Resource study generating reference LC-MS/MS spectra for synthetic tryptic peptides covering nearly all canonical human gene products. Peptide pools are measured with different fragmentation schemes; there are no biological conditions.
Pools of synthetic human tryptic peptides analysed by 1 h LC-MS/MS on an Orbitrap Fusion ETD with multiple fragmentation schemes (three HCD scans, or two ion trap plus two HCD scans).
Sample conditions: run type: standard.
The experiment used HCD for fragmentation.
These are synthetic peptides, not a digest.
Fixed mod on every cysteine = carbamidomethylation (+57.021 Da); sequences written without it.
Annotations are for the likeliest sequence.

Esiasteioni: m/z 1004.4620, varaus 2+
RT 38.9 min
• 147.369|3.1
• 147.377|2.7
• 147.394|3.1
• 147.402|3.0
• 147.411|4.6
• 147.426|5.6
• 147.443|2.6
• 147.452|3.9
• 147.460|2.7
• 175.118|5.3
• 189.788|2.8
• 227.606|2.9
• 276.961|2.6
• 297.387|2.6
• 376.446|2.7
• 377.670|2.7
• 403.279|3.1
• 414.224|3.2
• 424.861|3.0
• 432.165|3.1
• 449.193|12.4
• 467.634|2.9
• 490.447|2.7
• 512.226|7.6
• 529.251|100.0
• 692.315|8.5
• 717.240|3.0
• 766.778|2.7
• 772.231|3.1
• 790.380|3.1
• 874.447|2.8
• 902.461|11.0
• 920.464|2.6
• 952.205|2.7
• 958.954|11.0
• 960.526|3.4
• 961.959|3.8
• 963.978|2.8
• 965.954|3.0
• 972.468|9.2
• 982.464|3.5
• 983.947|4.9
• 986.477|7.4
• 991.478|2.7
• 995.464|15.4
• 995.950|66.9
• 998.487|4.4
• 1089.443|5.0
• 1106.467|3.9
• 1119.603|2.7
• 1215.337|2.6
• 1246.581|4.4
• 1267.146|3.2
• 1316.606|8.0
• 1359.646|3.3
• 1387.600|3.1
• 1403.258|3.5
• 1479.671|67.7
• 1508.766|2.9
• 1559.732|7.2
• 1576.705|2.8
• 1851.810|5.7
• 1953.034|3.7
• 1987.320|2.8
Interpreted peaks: 175.118: y1 +R | 449.193: y4 +CGG | 1106.467: y10 | 1316.606: y12 +PL | 1479.671: y13 +Y | 1851.810: y16 +AWD | 414.224: b3 +RAW | 529.251: b4 +D | 692.315: b5 +Y | 902.461: b7 +PL | 1359.646: b11 | 1559.732: b13 +AE | 432.165: y4-NH3 | 1089.443: y10-NH3 | 1576.705: y14-H2O | 512.226: b4-NH3 | 995.464: parent-H2O(2+) | 995.950: parent-NH3(2+)
Putative peptide: RAWDYPLPSCIAECGGR
Probability: 99%
Chemical formula: C86H130N26O26S2
Mass error: +0.2 ppm
Matched intensity: 67%
Cleavages seen: 8 of 16
Observed mass: 2006.909 Da